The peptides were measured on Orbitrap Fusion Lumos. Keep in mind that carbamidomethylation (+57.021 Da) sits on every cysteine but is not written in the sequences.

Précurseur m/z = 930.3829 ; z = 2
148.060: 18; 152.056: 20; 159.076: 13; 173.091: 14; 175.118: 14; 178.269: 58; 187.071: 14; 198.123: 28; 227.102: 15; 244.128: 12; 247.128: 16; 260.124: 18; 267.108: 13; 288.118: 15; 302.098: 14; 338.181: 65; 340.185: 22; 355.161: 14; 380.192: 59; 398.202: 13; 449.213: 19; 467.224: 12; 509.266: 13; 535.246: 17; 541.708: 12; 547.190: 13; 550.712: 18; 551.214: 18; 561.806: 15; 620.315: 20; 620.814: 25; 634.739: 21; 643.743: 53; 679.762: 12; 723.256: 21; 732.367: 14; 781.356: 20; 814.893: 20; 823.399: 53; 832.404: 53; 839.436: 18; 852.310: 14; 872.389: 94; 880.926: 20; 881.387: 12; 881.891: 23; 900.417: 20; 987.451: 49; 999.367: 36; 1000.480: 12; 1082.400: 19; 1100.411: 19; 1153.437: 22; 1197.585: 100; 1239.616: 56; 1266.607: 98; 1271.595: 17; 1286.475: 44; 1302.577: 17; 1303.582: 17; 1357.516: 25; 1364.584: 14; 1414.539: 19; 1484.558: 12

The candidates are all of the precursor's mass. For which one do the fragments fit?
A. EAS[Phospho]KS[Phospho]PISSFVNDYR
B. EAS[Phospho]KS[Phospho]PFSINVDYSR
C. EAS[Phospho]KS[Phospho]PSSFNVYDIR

A, sequence EAS[Phospho]KS[Phospho]PISSFVNDYR.

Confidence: 0.99
Peak assignments:
a_2+ 173.09
y_1+ 175.12
y_2+ 338.18
b_4-H3PO4+ 398.20
y_13-H3PO4++ 781.36
precursor-H3PO4++ 881.39
precursor-H3PO4++ isotope 881.89
y_7+ 900.42
y_8+ 987.45
y_10+ 1197.59
y_11-H3PO4+ 1266.61
y_11+ 1364.58